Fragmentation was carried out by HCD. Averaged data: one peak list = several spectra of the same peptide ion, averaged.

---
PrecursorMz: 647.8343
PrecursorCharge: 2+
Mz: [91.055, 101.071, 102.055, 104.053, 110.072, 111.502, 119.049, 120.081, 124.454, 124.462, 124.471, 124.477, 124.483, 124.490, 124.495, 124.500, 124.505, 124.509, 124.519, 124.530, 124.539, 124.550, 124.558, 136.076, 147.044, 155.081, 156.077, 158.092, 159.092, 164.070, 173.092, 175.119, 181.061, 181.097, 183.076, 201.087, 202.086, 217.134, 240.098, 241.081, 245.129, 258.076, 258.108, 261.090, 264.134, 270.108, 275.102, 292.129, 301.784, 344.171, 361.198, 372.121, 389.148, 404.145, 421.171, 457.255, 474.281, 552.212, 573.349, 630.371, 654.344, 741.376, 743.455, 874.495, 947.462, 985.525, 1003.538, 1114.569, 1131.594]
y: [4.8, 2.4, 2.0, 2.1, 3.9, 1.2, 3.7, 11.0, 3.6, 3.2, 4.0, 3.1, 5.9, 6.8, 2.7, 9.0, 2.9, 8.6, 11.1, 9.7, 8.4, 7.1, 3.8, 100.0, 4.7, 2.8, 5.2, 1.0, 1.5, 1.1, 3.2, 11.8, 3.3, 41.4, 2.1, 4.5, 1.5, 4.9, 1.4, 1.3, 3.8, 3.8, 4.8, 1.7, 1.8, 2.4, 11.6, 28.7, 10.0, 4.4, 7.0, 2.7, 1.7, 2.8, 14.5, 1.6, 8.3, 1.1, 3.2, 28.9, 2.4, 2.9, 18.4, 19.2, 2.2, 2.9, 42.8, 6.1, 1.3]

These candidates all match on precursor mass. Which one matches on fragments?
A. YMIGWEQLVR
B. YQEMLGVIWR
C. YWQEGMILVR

YQEMLGVIWR, candidate B. The matched b and y ions number 2 for A, 12 for B and 2 for C.

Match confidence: 0.99
What each peak is: y1 at 175.119 | y2 at 361.198 | y3 at 474.281 | y4 at 573.349 | y5 at 630.371 | y6 at 743.455 | y7 at 874.495 | y8 at 1003.538 | y9 at 1131.594 | b2 at 292.129 | b3 at 421.171 | b4 at 552.212 | y1-NH3 at 158.092 | y2-NH3 at 344.171 | y3-NH3 at 457.255 | y8-H2O at 985.525 | y9-NH3 at 1114.569 | b2-NH3 at 275.102 | b3-NH3 at 404.145 | a2 at 264.134 | internal-ML-CO at 217.134 | internal-QE-H2O at 240.098 | internal-ML at 245.129 | internal-QE at 258.108 | internal-EM at 261.090 | internal-QEM at 389.148 | imm(Q) at 101.071 | imm(E) at 102.055 | imm(M) at 104.053 | imm(Y) at 136.076 | imm(W) at 159.092